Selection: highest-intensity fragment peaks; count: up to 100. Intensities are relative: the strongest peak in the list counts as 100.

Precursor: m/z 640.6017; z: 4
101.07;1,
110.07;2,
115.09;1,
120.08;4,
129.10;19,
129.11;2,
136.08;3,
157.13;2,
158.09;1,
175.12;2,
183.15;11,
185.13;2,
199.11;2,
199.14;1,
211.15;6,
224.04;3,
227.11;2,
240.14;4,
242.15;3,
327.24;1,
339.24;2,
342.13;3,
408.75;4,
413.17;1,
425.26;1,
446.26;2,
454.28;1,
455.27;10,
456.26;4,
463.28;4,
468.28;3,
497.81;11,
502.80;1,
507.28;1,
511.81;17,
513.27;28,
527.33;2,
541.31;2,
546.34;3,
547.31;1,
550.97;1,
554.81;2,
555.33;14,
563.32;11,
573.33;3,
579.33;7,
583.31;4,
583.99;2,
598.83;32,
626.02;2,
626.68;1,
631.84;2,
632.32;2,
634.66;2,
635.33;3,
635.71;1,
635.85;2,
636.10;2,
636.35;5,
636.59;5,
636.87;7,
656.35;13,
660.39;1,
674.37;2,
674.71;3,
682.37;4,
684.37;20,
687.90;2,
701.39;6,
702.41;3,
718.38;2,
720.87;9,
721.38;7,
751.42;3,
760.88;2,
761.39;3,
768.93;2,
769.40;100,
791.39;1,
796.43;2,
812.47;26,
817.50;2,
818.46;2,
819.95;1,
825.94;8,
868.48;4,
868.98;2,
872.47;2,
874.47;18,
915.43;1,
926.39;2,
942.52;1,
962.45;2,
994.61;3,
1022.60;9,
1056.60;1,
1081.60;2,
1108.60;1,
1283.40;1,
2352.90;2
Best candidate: ARDLVEKPLPEDAPPDRLAIMGR
Match probability: 99%
Alternatives: nothing close
Modifications: none
Formula: C111H187N33O34S
Precursor mass error: +5.4 ppm
Intensity explained: 72%
Backbone bonds with an ion: 14 of 22
Protein: UTP--glucose-1-phosphate uridylyltransferase (DEACI_0267, A0A8S0WVJ6)
Residues: 185-207
Protein's organism: Acididesulfobacillus acetoxydans
Order not fixed by the main ion series: A1-L4, P14-D16, A19-G22
Fragment annotation: {"y14^2+": 769.40, "y11^2+": 598.83, "y14^3+": 513.27, "b7": 812.47, "b6": 684.37, "y16^2+": 874.47, "b9^2+": 511.81, "b5": 555.33, "y12^2+": 656.35, "int(PL-28)": 183.15, "y10^2+": 563.32, "b8^2+": 455.27, "y13^2+": 720.87, "b9": 1022.60, "y15^2+": 825.94, "int(PPDRL)": 579.33, "int(PL)": 211.15, "precursor-17^4+": 636.35, "y7^2+": 408.75, "b4": 456.26, "b12^2+": 682.37, "y16^3+": 583.31, "a9": 994.61, "int(PED)": 342.13, "int(EKPL)": 468.28, "int(PE-28)": 199.11, "b8-18^2+": 446.26, "y17^3+": 626.02, "a5": 527.33, "int(KPL)": 339.24, "y10-17^2+": 554.81, "y1": 175.12, "int(LA)": 185.13, "int(PE)": 227.11, "int(LA-28)": 157.13, "y14-17^2+": 760.88, "imm R": 129.11, "precursor-18^4+": 636.10, "b16^2+": 872.47, "y1-17": 158.09, "y15^3+": 550.97, "y6": 660.39, "y5": 547.31, "y10-17": 1108.60, "b9-18^2+": 502.80, "int(PEDA)": 413.17}

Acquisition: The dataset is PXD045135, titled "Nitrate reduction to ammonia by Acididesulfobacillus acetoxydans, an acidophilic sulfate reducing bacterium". Origin (species): Acididesulfobacillus acetoxydans. Conditions of this sample: strain: DSM 29876; material: cells; medium: anoxic basal medium with glycerol and yeast extract; time: mid-exponential phase; treatment: nitrate as electron acceptor (20 mM nitrate). Proteolysis: trypsin. Measured on Orbitrap Exploris 480 (HCD).